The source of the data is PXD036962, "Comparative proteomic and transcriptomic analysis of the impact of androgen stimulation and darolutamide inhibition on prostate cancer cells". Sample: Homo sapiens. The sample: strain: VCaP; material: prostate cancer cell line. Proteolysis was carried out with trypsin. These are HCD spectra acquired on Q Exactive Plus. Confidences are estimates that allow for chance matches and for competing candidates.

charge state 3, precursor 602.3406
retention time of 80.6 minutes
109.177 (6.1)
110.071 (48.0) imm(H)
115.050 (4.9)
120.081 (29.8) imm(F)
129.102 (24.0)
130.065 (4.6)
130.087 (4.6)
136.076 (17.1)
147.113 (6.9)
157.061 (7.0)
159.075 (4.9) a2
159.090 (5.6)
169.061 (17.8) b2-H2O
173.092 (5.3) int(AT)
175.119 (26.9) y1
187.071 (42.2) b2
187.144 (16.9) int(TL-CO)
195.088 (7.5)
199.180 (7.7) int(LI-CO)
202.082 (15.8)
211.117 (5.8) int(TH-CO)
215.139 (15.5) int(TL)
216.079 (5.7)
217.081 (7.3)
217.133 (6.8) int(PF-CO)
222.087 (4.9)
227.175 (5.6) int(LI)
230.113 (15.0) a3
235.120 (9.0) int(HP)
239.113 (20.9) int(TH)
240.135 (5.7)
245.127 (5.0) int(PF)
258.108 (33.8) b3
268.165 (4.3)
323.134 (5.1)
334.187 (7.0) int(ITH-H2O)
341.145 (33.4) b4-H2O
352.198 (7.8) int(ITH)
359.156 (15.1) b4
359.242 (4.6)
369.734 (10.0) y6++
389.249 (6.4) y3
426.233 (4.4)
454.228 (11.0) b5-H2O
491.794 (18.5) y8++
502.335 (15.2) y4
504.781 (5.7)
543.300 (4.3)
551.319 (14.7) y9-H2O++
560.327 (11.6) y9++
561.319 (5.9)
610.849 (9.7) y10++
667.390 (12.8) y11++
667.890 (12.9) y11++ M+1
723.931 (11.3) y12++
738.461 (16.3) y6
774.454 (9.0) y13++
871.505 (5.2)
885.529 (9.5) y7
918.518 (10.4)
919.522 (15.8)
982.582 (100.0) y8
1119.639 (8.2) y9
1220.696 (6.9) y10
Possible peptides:
  [+27.9949]-SAATLITHPFHVITLR (confidence 85%)
Modifications: formylation on the N-terminus | Calculated monoisotopic mass: 1803.9996 Da | Mass error: +0.2 ppm | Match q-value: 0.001 | From protein: Mitochondrial carrier homolog 2 (MTCH2, Q9Y6C9) | Precursor neutral mass: 1804.000 Da | Stretches of unproven order: S1-A2, H11-V12, T14-L15